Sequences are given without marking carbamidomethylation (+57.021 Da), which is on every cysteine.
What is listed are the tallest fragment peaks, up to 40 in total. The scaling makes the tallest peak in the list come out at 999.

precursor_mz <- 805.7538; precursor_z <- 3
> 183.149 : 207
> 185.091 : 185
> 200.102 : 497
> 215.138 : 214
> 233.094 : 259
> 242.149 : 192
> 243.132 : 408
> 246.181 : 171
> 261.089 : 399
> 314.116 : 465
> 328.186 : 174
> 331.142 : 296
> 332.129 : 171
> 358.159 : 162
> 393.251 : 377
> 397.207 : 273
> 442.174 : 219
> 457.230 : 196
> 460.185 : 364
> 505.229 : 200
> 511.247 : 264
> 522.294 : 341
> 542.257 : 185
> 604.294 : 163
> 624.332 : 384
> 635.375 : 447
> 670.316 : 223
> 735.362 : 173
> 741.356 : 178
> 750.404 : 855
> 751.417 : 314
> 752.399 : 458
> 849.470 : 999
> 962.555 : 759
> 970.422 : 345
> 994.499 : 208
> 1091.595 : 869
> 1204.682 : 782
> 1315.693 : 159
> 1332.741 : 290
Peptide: EMAQPIADNLQLELVDIEFVK
Estimated confidence: 0.99
Calculated mass: 2414.2403 Da
Explained intensity: 85%
Cleavages seen: 16 of 20
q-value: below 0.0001
Protein: Ribosome maturation factor RimP (rimP, A0ABM5LWW4)
Species: Bacillus atrophaeus
Observed mass: 2414.240 Da
Ion assignments: 200.102 internal-AQ, 215.138 internal-LE-CO, 233.094 a2+, 242.149 internal-LQ, 243.132 internal-LE, 246.181 y2+, 261.089 b2+, 314.116 b3-H2O+, 328.186 internal-LVD, 331.142 internal-MAQ, 332.129 b3+, 358.159 internal-DIE, 393.251 y3+, 397.207 internal-PIAD, 442.174 b4-H2O+, 457.230 internal-ELVD, 460.185 b4+, 505.229 internal-DIEF, 511.247 internal-PIADN, 522.294 y4+, 624.332 internal-PIADNL, 635.375 y5+, 670.316 b6+, 741.356 b7+, 750.404 y6+, 849.470 y7+, 962.555 y8+, 970.422 b9+, 1091.595 y9+, 1204.682 y10+, 1332.741 y11+

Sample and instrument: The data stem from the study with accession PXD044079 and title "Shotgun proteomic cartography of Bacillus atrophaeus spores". The sample originates from Bacillus atrophaeus ATCC 9372. Sample conditions: strain: ATCC 9372; material: spores; extract: SDS-PAGE single band, trypsin digest. Proteins were digested with trypsin. Instrument: Q Exactive HF.